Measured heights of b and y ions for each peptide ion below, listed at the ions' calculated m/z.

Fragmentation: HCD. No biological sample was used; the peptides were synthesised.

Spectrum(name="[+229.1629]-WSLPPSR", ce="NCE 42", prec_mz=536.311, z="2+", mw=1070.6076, x=np.array([175.119, 262.151, 359.204, 416.250, 456.257, 503.282, 569.341, 616.366, 656.373, 713.418]), int=np.array([74, 3, 10, 29, 66, 100, 12, 89, 32, 2]), ion=["y1", "y2", "y3", "b1", "y4", "b2", "y5", "b3", "y6", "b4"])

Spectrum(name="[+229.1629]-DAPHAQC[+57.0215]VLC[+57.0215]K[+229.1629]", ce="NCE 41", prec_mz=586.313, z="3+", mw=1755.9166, x=np.array([268.657, 325.677, 345.197, 361.195, 376.276, 416.234, 425.224, 505.240, 513.287, 536.306, 554.774, 649.390, 650.346, 721.383, 748.459, 849.442, 908.490, 1036.548, 1107.585]), int=np.array([1, 100, 21, 36, 28, 81, 34, 10, 59, 51, 1, 38, 22, 8, 12, 2, 9, 3, 2]), ion=["y2++", "b4++", "b1", "b5++", "y1", "b2", "b6++", "b7++", "b3", "y2", "b8++", "y3", "b4", "b5", "y4", "b6", "y5", "y6", "y7"])

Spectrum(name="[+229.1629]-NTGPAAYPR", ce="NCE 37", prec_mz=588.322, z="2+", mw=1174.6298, x=np.array([175.119, 272.172, 344.213, 435.235, 445.261, 502.282, 506.272, 577.309, 599.335, 670.372, 674.362, 731.383, 741.409, 832.431, 904.473]), int=np.array([17, 20, 22, 7, 14, 27, 6, 2, 3, 50, 15, 32, 100, 33, 47]), ion=["y1", "y2", "b1", "y3", "b2", "b3", "y4", "y5", "b4", "b5", "y6", "y7", "b6", "y8", "b7"])

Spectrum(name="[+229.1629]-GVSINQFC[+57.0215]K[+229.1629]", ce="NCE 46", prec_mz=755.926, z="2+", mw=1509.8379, x=np.array([287.192, 376.276, 386.260, 473.292, 536.306, 586.376, 683.375, 700.419, 811.433, 828.478, 925.476, 975.546]), int=np.array([98, 28, 73, 100, 26, 21, 13, 30, 5, 11, 4, 1]), ion=["b1", "y1", "b2", "b3", "y2", "b4", "y3", "b5", "y4", "b6", "y5", "b7"])